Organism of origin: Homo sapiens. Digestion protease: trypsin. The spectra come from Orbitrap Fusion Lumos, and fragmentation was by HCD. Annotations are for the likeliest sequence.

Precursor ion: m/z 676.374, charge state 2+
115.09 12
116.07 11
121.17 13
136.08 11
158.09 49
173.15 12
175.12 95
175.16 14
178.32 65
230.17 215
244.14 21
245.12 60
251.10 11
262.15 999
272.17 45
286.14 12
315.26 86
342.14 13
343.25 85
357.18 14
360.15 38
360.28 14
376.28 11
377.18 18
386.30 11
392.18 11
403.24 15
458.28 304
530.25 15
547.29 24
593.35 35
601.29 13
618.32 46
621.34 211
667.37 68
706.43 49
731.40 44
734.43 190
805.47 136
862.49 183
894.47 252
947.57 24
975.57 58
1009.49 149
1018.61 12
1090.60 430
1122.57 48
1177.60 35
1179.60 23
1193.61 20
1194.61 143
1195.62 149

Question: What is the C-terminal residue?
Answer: R (arginine).

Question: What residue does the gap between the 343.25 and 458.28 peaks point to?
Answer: The spacing comes out at 115.03. That corresponds to aspartate (D), residue mass 115.03.

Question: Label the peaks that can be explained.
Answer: y2 262.15 | b8 1090.60 | b2 458.28 | y8 894.47 | tag ion 230.17 | b3 621.34 | b4 734.43 | b6 862.49 | y9 1009.49 | b5 805.47 | y1 175.12 | a1 315.26 | b1 343.25 | precursor-18(2+) 667.37 | y2-17 245.12 | b7 975.57 | a4 706.43 | y1-17 158.09 | y6 618.32 | y7 731.40 | y3-17 360.15 | a3 593.35 | a7 947.57 | y5 547.29 | y2-18 244.14 | y3 377.18 | y5-17 530.25 | int(AGLD) 357.18 | y6-17 601.29 | int(GLD) 286.14 | immonium Y 136.08 | int(DYI) 392.18

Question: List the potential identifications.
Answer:
1) [TMT6plex]-IDYIAGLDSR (99%)

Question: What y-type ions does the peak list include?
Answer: y1, y2, y3, y5, y6, y7, y8 and y9.

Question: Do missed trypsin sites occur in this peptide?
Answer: None present.

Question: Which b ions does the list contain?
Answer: b1, b2, b3, b4, b5, b6, b7 and b8.

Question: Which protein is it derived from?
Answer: Adenine phosphoribosyltransferase (APRT, P07741), residues 58 to 67.